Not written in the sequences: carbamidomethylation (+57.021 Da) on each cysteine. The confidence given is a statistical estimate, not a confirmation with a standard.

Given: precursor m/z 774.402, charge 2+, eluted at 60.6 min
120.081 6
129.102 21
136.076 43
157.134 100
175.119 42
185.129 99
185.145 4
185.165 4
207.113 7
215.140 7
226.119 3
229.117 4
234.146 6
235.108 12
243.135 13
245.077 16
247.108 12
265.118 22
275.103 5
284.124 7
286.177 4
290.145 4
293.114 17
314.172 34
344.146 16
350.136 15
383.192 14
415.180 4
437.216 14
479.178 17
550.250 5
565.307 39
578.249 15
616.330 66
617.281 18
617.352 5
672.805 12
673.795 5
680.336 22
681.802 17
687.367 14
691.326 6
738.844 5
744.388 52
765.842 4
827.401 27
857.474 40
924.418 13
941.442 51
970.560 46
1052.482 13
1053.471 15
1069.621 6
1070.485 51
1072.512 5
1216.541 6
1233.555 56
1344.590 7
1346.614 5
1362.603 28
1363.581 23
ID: YADEVIIGAPGEVSK
Reliability: 0.99
Not ruled out: none found
PTMs: none | Formula: C69H110N16O24 | Theoretical neutral mass: 1546.7879 Da | Matched intensity: 33% | Cleavages seen: 9 of 14 | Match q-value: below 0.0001 | Taxon: Solanum lycopersicum
Interpreted peaks: 234.15 [y2], 616.33 [y6], 687.37 [y7], 744.39 [y8], 857.47 [y9], 970.56 [y10], 1069.62 [y11], 235.11 [b2], 350.14 [b3], 479.18 [b4], 578.25 [b5], 691.33 [b6], 129.10 [y1-H2O], 207.11 [a2], 550.25 [a5], 226.12 [int(GAP)], 284.12 [int(PGE)], 344.15 [int(DEV)], 383.19 [int(PGEV)], 415.18 [int(ADEV)], 136.08 [Y immonium]
Apparently also in the isolation window: ALEYENFDKFDR, 2+, precursor 773.86. Ions: 175.12 [y1], 185.13 [b2], 290.15 [y2], 314.17 [b3], 437.22 [y3], 565.31 [y4], 680.34 [y5], 827.40 [y6], 941.44 [y7], 1070.49 [y8], 1233.56 [y9], 1362.60 [y10]

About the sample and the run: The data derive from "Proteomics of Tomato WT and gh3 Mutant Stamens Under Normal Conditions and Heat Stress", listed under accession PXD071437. The sample was sourced from Solanum lycopersicum. The sample: strain: Micro-Tom; material: stamens from 10 mm floral buds. Digestion enzyme: trypsin. Measurements were performed with Q Exactive as the instrument.